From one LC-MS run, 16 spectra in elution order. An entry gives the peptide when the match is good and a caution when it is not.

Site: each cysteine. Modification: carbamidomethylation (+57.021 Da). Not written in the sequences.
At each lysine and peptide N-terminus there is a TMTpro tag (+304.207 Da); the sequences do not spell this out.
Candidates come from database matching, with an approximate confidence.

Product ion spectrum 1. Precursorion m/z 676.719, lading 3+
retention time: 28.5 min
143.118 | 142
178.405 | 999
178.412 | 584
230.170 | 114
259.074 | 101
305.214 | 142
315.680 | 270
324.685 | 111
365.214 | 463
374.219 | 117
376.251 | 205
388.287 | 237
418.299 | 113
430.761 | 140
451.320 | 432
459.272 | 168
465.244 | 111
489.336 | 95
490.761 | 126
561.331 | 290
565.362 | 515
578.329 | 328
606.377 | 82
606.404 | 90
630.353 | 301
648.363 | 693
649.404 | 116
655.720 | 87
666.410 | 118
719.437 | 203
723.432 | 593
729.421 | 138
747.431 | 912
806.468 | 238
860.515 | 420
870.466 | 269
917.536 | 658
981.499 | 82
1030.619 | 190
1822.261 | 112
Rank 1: AGQSVIGLQM[+15.9949]GTNK
P(correct): 99%
Molecular formula: C74[13C]14H152N20[15N]4O27S; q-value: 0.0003; Source protein: Calponin-3 (CNN3, Q15417); Residues: 159-172
Labelled peaks: 305.21 whole tag, 376.25 b(1), 451.32 y(1), 490.76 y(6)-H2O 2+, 561.33 b(3), 565.36 y(2), 630.35 b(4)-H2O, 648.36 b(4), 666.41 y(3), 719.44 a(5), 723.43 y(4), 729.42 b(5)-H2O, 747.43 b(5), 806.47 y(5)-CH4SO, 860.52 b(6), 870.47 y(5), 917.54 b(7), 981.50 y(6)-NH3, 1030.62 b(8)

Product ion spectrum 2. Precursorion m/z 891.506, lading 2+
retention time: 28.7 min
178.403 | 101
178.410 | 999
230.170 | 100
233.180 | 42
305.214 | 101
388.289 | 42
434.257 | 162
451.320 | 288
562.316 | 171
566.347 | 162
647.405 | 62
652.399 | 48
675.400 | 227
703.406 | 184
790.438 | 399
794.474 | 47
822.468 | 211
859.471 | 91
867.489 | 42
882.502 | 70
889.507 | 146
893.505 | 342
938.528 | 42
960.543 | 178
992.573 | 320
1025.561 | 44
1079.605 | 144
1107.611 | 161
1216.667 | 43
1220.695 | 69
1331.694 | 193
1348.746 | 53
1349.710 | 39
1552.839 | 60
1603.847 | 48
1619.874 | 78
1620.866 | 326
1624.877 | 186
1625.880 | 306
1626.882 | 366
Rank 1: EQLFAVSHDK
P(correct): 99%
Molecular formula: C68[13C]14H130N16[15N]4O23; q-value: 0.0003; Source protein: Presequence protease, mitochondrial (PITRM1, Q5JRX3); Residues: 991-1000
Labelled peaks: 305.21 whole tag, 434.26 b(1), 451.32 y(1), 562.32 b(2), 566.35 y(2), 647.41 a(3), 675.40 b(3), 703.41 y(3), 790.44 y(4), 794.47 a(4), 822.47 b(4), 882.50 parent-H2O 2+, 889.51 y(5), 893.51 b(5), 960.54 y(6), 992.57 b(6), 1079.61 b(7), 1107.61 y(7), 1216.67 b(8), 1220.70 y(8), 1331.69 b(9), 1348.75 y(9)

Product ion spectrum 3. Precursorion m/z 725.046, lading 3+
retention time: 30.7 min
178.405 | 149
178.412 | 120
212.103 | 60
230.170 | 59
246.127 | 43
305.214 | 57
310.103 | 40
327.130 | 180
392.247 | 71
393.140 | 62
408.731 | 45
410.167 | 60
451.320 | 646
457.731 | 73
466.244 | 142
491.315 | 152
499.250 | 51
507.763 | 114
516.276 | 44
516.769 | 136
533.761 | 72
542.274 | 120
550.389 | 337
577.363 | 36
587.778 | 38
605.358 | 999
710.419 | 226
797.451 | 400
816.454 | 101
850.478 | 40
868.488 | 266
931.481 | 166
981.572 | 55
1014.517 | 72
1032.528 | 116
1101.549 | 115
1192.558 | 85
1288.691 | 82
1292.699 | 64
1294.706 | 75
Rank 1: SVNPNDTCLASCVK
P(correct): 99%
Molecular formula: C78[13C]14H155N21[15N]4O30S2; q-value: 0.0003; Source protein: Tetraspanin-13 (TSPAN13, O95857); Residues: 133-146
Labelled peaks: 212.10 int(NP), 305.21 whole tag, 327.13 int(PND), 392.25 b(1), 451.32 y(1), 491.32 b(2), 550.39 y(2), 577.36 a(3), 605.36 b(3), 710.42 y(3), 797.45 y(4), 816.45 b(5), 850.48 y(5)-H2O, 868.49 y(5), 931.48 b(6), 981.57 y(6), 1014.52 b(7)-H2O, 1032.53 b(7), 1192.56 b(8)

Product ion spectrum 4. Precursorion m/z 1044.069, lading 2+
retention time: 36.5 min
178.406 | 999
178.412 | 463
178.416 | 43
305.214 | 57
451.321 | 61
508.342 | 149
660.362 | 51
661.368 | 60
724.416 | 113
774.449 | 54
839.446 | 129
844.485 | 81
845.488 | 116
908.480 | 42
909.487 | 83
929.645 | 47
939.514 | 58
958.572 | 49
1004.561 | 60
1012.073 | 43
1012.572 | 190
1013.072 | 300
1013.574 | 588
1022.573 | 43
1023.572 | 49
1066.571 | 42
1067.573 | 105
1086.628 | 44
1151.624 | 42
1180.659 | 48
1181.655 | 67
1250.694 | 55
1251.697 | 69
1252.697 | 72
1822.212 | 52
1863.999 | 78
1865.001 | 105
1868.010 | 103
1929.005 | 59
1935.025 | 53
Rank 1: M[+15.9949]SNALAIQVDSEGK
P(correct): 90%
Molecular formula: C76[13C]14H153N19[15N]4O30S; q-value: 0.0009; Source protein: SNW domain-containing protein 1 (SNW1, Q13573); Residues: 82-95
Labelled peaks: 305.21 whole tag, 451.32 y(1), 508.34 y(2), 660.36 b(4)-CH4SO, 724.42 y(4), 839.45 y(5), 844.49 b(6)-CH4SO, 908.48 b(6), 1012.07 parent-CH4SO 2+, 1066.57 y(7), 1250.69 y(9), 1251.70 y(9) isotope, 1252.70 y(9) 2nd isotope

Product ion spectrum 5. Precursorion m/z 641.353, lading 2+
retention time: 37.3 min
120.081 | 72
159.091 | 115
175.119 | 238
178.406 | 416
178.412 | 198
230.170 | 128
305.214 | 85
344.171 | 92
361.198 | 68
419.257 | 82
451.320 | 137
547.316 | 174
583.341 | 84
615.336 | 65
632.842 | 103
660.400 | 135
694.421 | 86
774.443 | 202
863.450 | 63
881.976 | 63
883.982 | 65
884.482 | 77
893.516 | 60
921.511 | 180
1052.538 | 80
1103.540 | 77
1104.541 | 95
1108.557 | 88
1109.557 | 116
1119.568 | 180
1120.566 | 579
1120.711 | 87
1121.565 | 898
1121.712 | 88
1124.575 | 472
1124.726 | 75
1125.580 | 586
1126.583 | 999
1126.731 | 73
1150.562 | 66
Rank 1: NQINFWR
P(correct): 99%
Molecular formula: C53[13C]7H89N15[15N]2O14; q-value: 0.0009; Source protein: Outer dynein arm-docking complex subunit 2 (ODAD2, Q5T2S8); Residues: 354-360
Labelled peaks: 120.08 immonium F, 159.09 immonium W, 175.12 y(1), 305.21 whole tag, 344.17 y(2)-NH3, 361.20 y(2), 419.26 b(1), 547.32 b(2), 632.84 parent-NH3 2+, 660.40 b(3), 774.44 b(4), 863.45 y(6), 893.52 a(5), 921.51 b(5)

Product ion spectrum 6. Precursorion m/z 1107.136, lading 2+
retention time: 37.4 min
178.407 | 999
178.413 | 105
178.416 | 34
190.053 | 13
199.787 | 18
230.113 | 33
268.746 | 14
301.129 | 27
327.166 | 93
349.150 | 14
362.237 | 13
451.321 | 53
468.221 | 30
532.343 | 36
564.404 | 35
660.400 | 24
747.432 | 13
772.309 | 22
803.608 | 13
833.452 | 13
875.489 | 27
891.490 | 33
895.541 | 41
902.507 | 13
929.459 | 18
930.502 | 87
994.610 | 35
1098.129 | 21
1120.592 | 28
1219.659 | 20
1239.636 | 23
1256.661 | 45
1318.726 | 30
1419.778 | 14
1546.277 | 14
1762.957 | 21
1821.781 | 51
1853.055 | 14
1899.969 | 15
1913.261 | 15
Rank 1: GGLQSQSGTVVTTEIK
P(correct): 99%
Molecular formula: C83[13C]14H167N21[15N]4O32; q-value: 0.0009; Source protein: Transcription factor 12 (TCF12, Q99081); Residues: 504-519
Labelled peaks: 362.24 b(1), 451.32 y(1), 532.34 b(3), 564.40 y(2), 660.40 b(4), 747.43 b(5), 875.49 b(6), 895.54 y(5), 994.61 y(6), 1098.13 parent-H2O 2+, 1120.59 b(9), 1219.66 b(10), 1318.73 b(11), 1419.78 b(12), 1762.96 b(15)

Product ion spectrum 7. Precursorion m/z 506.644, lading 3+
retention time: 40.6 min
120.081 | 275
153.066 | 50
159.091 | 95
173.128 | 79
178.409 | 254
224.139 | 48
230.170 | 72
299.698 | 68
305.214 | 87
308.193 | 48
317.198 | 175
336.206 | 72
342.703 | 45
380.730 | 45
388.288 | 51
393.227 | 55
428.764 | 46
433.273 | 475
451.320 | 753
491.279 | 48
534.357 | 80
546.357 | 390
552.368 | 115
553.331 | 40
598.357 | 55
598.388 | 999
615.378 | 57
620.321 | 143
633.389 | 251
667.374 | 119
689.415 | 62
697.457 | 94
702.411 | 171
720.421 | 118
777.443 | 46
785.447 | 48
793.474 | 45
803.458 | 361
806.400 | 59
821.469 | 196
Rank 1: QLSSTVFK
P(correct): 99%
Molecular formula: C57[13C]14H118N12[15N]4O19; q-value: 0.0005; Source protein: Fanconi anemia group D2 protein (FANCD2, Q9BXW9); Residues: 562-569
Labelled peaks: 120.08 immonium F, 299.70 y(2) 2+, 305.21 whole tag, 433.27 b(1), 451.32 y(1), 546.36 b(2), 598.39 y(2), 615.38 b(3)-H2O, 633.39 b(3), 697.46 y(3), 702.41 b(4)-H2O, 720.42 b(4), 793.47 a(5), 803.46 b(5)-H2O, 821.47 b(5)

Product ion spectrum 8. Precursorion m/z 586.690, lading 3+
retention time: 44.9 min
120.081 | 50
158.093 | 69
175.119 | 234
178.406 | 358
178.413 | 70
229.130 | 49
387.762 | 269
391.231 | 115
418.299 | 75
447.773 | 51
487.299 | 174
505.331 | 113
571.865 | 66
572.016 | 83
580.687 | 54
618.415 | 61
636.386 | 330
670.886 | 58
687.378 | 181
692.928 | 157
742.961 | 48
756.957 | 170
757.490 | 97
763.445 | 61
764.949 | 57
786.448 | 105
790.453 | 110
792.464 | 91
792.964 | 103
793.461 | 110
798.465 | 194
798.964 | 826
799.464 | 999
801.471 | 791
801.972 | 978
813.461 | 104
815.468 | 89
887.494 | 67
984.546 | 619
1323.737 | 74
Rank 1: LSLRPTVAELQAR
P(correct): 99%
Molecular formula: C71[13C]7H137N21[15N]2O22; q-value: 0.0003; Source protein: Phosphatase and actin regulator 2 (PHACTR2, O75167); Residues: 559-571
Labelled peaks: 158.09 y(1)-NH3, 175.12 y(1), 229.13 y(2)-NH3, 387.76 b(4) 2+, 418.30 b(1), 487.30 y(4), 505.33 b(2), 571.87 b(8) 2+, 580.69 parent-H2O 3+, 618.42 b(3), 636.39 b(9) 2+, 670.89 y(12) 2+, 687.38 y(6), 692.93 b(10) 2+, 756.96 b(11) 2+, 757.49 b(4)-NH3, 786.45 y(7), 887.49 y(8), 984.55 y(9), 1323.74 y(12)-NH3

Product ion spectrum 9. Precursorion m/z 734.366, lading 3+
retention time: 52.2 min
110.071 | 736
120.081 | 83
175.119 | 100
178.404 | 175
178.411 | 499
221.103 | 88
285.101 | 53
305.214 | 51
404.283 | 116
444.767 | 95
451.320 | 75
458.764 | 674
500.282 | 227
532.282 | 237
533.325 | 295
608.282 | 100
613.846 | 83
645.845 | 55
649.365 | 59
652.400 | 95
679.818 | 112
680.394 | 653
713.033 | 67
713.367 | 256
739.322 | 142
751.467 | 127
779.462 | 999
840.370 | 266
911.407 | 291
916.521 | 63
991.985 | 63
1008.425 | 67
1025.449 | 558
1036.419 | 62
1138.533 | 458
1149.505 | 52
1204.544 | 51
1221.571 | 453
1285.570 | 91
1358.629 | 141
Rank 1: VEFVHM[+15.9949]LNATMCATTR
P(correct): 99%
Molecular formula: C87[13C]7H154N24[15N]2O28S3; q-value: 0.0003; Source protein: Serine--tRNA ligase, cytoplasmic (SARS1, P49591); Residues: 420-435
Labelled peaks: 110.07 immonium H, 120.08 immonium F, 175.12 y(1), 285.10 int(HM[+15.9949]), 305.21 whole tag, 404.28 b(1), 458.76 b(5) 2+, 532.28 b(6) 2+, 533.33 b(2), 608.28 y(5), 645.85 b(8) 2+, 652.40 a(3), 680.39 b(3), 713.03 parent-CH4SO 3+, 739.32 y(6), 751.47 a(4), 779.46 b(4), 840.37 y(7), 911.41 y(8), 916.52 b(5), 1008.43 y(9)-NH3, 1025.45 y(9), 1138.53 y(10), 1221.57 y(11)-CH4SO, 1285.57 y(11), 1358.63 y(12)-CH4SO

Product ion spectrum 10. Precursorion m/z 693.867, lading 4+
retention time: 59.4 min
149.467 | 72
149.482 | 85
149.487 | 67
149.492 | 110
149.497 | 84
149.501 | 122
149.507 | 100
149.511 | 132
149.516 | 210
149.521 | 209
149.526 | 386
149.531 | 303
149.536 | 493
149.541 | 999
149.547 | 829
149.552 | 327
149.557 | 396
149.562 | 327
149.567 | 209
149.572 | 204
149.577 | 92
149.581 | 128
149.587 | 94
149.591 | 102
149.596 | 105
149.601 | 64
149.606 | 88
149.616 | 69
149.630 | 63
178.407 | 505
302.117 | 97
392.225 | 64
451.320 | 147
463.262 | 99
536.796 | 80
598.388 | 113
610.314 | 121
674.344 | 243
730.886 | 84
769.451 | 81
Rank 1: LNHNAAFM[+15.9949]QIPM[+15.9949]GLEGNFK
P(correct): 90%
Molecular formula: C111[13C]14H196N28[15N]4O34S2; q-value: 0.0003; Source protein: Elongation factor G, mitochondrial (GFM1, Q96RP9); Residues: 194-212
Labelled peaks: 392.23 b(4) 2+, 451.32 y(1), 463.26 b(6) 2+, 536.80 b(7) 2+, 598.39 y(2), 610.31 b(8) 2+, 674.34 b(9) 2+, 730.89 b(10) 2+, 769.45 y(4)

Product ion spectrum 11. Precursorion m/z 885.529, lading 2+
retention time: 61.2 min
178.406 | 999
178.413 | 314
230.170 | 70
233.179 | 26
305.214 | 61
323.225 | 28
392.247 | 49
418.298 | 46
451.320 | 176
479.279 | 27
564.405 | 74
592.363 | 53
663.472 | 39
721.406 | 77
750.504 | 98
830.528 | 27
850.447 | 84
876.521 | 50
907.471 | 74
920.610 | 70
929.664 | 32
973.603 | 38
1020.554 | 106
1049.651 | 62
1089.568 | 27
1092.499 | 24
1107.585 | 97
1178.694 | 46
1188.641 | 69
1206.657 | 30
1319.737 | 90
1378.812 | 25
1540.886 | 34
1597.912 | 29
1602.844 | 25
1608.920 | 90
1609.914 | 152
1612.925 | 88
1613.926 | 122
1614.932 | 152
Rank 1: SSLEEGISVLK
P(correct): 99%
Molecular formula: C66[13C]14H138N14[15N]4O25; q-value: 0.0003; Source protein: 5-taurinomethyluridine-[tRNA] synthase subunit MTO1, mitochondrial (MTO1, Q9Y2Z2); Residues: 534-544
Labelled peaks: 305.21 whole tag, 392.25 b(1), 451.32 y(1), 479.28 b(2), 564.41 y(2), 592.36 b(3), 663.47 y(3), 721.41 b(4), 750.50 y(4), 850.45 b(5), 876.52 parent-H2O 2+, 907.47 b(6), 920.61 y(6), 1020.55 b(7), 1049.65 y(7), 1089.57 b(8)-H2O, 1107.59 b(8), 1178.69 y(8), 1188.64 b(9)-H2O, 1206.66 b(9), 1319.74 b(10), 1378.81 y(10)

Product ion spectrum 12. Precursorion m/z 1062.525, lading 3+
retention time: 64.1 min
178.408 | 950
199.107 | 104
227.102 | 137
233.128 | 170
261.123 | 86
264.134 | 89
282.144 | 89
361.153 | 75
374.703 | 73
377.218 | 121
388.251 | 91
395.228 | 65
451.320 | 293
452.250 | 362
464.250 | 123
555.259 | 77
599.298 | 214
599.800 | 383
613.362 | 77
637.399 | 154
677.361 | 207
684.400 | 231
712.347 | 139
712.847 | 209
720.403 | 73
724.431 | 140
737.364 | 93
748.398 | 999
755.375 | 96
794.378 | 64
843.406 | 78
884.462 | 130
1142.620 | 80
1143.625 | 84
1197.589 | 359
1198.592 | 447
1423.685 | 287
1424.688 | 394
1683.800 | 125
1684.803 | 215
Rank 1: M[+15.9949]PQAPPSLCVTPYPEPSECSWK
P(correct): 99%
Molecular formula: C129[13C]14H219N29[15N]4O42S3; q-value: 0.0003; Source protein: Valine--tRNA ligase (VARS1, P26640); Residues: 1079-1100
Labelled peaks: 199.11 int(TP), 227.10 int(PE), 233.13 int(PY-CO), 261.12 int(PY), 264.13 int(PPS-H2O), 282.14 int(PPS), 361.15 int(SLC), 395.23 int(PPSL), 451.32 y(1), 452.25 b(1), 555.26 int(PPSLC), 599.30 y(7) 2+, 613.36 b(3)-CH4SO, 637.40 y(2), 677.36 b(3), 684.40 b(4)-CH4SO, 712.35 y(9) 2+, 712.85 y(9) 2+ isotope, 720.40 a(4), 724.43 y(3), 748.40 b(4), 884.46 y(4), 1142.62 b(8), 1143.63 b(8) isotope, 1197.59 y(7), 1198.59 y(7) isotope, 1423.69 y(9), 1424.69 y(9) isotope, 1683.80 y(11), 1684.80 y(11) isotope

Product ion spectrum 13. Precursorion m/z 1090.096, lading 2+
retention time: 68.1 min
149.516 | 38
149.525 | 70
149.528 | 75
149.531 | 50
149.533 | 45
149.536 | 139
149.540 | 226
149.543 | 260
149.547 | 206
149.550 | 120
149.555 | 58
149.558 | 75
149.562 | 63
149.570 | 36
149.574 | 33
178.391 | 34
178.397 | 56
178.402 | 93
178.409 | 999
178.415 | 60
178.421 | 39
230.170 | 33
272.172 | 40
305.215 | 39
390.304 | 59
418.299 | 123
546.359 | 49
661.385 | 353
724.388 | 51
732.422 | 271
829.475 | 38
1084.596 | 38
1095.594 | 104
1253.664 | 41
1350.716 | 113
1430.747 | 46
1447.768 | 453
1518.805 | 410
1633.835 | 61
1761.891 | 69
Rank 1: LQDAPPGTPAIAWGEVPR
P(correct): 90%
Molecular formula: C93[13C]7H156N24[15N]2O28; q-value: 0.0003; Source protein: Interleukin-27 receptor subunit alpha (IL27RA, Q6UWB1); Residues: 425-442
Labelled peaks: 272.17 y(2), 305.22 whole tag, 390.30 a(1), 418.30 b(1), 546.36 b(2), 661.39 b(3), 724.39 y(14) 2+, 732.42 b(4), 829.48 b(5), 1084.60 b(8), 1095.59 y(10), 1253.66 y(12), 1350.72 y(13), 1430.75 y(14)-NH3, 1447.77 y(14), 1518.81 y(15), 1633.84 y(16), 1761.89 y(17)

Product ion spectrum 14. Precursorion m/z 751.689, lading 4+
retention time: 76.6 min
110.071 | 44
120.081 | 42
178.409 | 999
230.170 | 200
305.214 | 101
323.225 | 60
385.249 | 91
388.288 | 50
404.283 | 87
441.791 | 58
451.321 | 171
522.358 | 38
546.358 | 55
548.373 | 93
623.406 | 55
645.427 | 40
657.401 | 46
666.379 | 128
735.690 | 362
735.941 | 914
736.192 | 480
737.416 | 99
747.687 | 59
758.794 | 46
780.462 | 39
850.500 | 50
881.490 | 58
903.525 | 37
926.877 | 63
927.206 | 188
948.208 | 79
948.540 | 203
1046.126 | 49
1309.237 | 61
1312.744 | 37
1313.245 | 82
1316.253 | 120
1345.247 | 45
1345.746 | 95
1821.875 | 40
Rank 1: VFDAIM[+15.9949]NFKKEETAK
P(correct): 90%
Molecular formula: C112[13C]28H227N23[15N]8O37S; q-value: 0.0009; Source protein: Elongation factor 2 (EEF2, P13639); Residues: 300-314
Labelled peaks: 120.08 immonium F, 305.21 whole tag, 404.28 b(1), 451.32 y(1), 522.36 y(2), 623.41 y(3), 657.40 y(6) 2+, 666.38 b(3), 735.69 parent-CH4SO 4+, 735.94 parent-CH4SO 4+ isotope, 736.19 parent-CH4SO 4+ 2nd isotope, 737.42 b(4), 850.50 b(5), 881.49 y(5)

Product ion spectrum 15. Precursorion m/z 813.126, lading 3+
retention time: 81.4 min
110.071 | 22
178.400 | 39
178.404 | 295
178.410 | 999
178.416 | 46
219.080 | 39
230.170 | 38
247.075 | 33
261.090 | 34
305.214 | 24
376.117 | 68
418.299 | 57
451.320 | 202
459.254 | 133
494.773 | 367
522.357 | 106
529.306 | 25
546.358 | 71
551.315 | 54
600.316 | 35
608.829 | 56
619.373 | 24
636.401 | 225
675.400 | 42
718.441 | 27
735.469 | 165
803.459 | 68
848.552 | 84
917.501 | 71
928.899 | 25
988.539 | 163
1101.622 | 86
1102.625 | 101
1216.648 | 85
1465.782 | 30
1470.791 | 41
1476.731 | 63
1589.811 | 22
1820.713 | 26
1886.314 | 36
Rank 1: LQEQNAIDMEIIVNAK
P(correct): 99%
Molecular formula: C94[13C]14H183N23[15N]4O33S; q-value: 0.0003; Source protein: UTP--glucose-1-phosphate uridylyltransferase (UGP2, Q16851); Residues: 342-357
Labelled peaks: 305.21 whole tag, 376.12 int(DME), 418.30 b(1), 451.32 y(1), 522.36 y(2), 546.36 b(2), 619.37 y(3)-NH3, 636.40 y(3), 675.40 b(3), 718.44 y(4)-NH3, 735.47 y(4), 803.46 b(4), 848.55 y(5), 917.50 b(5), 988.54 b(6), 1101.62 b(7), 1102.63 b(7) isotope, 1216.65 b(8), 1476.73 b(10), 1589.81 b(11)

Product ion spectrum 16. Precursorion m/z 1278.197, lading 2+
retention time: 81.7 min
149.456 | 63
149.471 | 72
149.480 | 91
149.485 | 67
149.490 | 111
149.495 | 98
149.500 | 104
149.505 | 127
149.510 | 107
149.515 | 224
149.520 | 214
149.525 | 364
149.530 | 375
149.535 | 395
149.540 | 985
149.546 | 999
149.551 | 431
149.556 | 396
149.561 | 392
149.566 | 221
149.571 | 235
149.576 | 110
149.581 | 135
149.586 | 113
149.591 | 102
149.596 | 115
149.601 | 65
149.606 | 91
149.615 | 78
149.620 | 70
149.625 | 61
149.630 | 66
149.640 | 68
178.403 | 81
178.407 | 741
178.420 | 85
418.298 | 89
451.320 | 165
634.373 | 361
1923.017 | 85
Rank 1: LTDPTGWVTIDENTGSIK
P(correct): 60%
Labelled peaks: 418.30 b(1), 451.32 y(1), 634.37 b(3)

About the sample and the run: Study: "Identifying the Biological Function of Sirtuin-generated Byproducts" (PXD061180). Sample species: Homo sapiens. The sample: strain: HCT116; material: cell lysate; extract: soluble fraction after 48-58 °C heat gradient; multiplexed treatments: water control, O-acetyl-ADP-ribose, ADP-ribose, nicotinamide, NAD, AMP (1 mM each). Proteolysis: trypsin. Peptides were fragmented with HCD and the spectra were recorded on Orbitrap Fusion Lumos.